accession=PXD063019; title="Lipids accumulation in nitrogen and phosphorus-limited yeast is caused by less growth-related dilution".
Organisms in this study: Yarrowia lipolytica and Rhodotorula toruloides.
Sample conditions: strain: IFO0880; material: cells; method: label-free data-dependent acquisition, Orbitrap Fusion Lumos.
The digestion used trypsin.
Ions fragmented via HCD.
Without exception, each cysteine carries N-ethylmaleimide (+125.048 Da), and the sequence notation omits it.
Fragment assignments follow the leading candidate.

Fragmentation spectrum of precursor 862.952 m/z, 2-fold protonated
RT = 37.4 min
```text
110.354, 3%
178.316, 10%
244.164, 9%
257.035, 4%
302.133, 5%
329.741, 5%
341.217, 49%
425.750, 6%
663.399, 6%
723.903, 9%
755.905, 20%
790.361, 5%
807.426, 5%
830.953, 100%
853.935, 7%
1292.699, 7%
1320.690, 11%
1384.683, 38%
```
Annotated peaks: 830.953 -> prec-CH4SO 2+, 341.217 -> y3, 1384.683 -> b14, 755.905 -> y15 2+, 1320.690 -> b14-CH4SO, 244.164 -> y2, 723.903 -> y15-CH4SO 2+, 807.426 -> y9, 302.133 -> b3
ID: VDSIIM[+15.9949]SRPSGGPAPPK (0.90)
Modifications: oxidation on M6
Intensity explained: 82%
Backbone bonds with an ion: 5 of 16
Observed mass: 1723.889 Da